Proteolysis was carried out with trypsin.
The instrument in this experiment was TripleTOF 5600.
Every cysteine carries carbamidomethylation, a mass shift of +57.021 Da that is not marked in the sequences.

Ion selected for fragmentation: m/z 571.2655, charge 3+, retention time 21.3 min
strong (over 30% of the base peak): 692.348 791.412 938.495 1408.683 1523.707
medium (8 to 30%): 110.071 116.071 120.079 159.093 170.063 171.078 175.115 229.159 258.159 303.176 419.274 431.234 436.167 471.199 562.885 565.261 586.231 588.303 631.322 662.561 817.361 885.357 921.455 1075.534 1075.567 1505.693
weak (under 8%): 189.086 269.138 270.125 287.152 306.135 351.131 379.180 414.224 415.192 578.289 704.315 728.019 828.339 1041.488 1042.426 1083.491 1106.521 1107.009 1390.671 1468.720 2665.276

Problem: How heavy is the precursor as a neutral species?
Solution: From (m/z − 1.00728) × 3 we get 1710.775 Da.

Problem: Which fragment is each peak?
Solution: 303.176 (y3 +GAR), 431.234 (y4 +Q), 692.348 (y6 +NF), 791.412 (y7 +V), 938.495 (y8 +F), 1075.534 (y9 +H), 1408.683 (y12 +FGE), 1523.707 (y13 +D), 189.086 (b2 +ST), 921.455 (y8-NH3), 1390.671 (y12-H2O), 1505.693 (y13-H2O), 171.078 (b2-H2O), 565.261 (precursor-H2O+++), 471.199 (internal-FGEH), 110.071 (Imm-H), 120.079 (Imm-F)

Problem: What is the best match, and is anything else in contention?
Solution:
- STDFGEHFVNFQGAR	99%

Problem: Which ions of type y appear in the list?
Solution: y3, y4, y6, y7, y8, y9, y12 and y13.

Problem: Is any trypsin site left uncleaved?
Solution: No.

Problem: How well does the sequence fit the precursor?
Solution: A theoretical m/z of 571.2656 puts the error at -0.2 ppm.

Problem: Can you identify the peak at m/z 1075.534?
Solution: The peak at m/z 1075.534 comes from y9, that is, the last 9 residues (HFVNFQGAR), charge 1+.